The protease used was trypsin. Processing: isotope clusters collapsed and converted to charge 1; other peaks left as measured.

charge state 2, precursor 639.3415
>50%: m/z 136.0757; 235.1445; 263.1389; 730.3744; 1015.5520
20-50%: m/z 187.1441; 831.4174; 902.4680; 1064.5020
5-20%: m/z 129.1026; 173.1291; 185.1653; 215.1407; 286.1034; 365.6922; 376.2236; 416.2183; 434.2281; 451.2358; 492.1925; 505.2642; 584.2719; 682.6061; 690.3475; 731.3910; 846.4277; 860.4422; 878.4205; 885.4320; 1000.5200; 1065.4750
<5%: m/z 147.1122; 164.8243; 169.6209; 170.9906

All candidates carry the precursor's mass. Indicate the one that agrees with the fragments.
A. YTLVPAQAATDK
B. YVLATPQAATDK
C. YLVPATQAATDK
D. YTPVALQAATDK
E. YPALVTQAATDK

YVLATPQAATDK, labeled B.

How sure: 99%
Interpreted peaks: 147.1122 -> y1, 434.2281 -> y4, 505.2642 -> y5, 730.3744 -> y7, 365.6922 -> y7 2+, 831.4174 -> y8, 416.2183 -> y8 2+, 902.4680 -> y9, 1015.5520 -> y10, 263.1389 -> b2, 376.2236 -> b3, 129.1026 -> y1-H2O, 885.4320 -> y9-NH3, 235.1445 -> a2, 584.2719 -> int PQAATD, 136.0757 -> Y immonium